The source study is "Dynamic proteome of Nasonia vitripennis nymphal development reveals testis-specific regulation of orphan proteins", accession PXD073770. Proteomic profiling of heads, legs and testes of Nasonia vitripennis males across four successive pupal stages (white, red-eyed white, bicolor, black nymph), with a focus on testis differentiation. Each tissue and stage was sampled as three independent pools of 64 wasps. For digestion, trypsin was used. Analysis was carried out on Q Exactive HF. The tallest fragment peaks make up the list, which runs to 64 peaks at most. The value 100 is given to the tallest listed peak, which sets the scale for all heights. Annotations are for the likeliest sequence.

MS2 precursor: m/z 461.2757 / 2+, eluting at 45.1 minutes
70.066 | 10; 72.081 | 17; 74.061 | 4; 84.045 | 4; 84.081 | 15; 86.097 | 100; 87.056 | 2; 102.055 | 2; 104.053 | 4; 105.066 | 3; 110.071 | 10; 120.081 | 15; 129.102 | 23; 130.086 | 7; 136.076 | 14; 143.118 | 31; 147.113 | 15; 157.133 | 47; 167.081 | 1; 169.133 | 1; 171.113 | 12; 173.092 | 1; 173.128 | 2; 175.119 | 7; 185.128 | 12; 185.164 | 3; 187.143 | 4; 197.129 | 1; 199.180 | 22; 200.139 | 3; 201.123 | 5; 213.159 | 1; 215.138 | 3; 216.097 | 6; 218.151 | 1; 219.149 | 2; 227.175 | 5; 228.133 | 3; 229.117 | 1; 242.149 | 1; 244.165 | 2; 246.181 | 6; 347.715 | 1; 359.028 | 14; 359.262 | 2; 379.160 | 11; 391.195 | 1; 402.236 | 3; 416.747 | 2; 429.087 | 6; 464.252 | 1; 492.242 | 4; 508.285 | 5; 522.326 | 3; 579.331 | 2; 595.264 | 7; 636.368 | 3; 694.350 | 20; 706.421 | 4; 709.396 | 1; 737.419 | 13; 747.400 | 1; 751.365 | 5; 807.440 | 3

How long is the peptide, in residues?
Residue count: 8.

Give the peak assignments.
72.081 (immonium V); 74.061 (immonium T); 84.081 (immonium K-NH3); 86.097 (immonium L/I); 87.056 (immonium N); 129.102 (y1-H2O); 130.086 (y1-NH3); 136.076 (immonium Y); 147.113 (y1); 157.133 (a2); 185.128 (b2); 185.164 (int. IV-CO); 187.143 (int. LT-CO); 197.129 (int. LT-H2O); 213.159 (int. IV); 215.138 (int. LT); 216.097 (int. TN); 246.181 (y2); 359.262 (y3); 379.160 (int. TNY); 391.195 (int. NYI); 416.747 (y7-H2O++); 492.242 (int. LTNY); 522.326 (y4); 636.368 (y5); 737.419 (y6)

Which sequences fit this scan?
ALTNYIVK, 0.99

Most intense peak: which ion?
You are looking at immonium L/I at m/z 86.097, which corresponds to the immonium ion of leucine or isoleucine.

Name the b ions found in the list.
b2.

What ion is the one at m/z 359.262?
At m/z 359.262: y3, corresponding to the last 3 residues (IVK), charge 1+.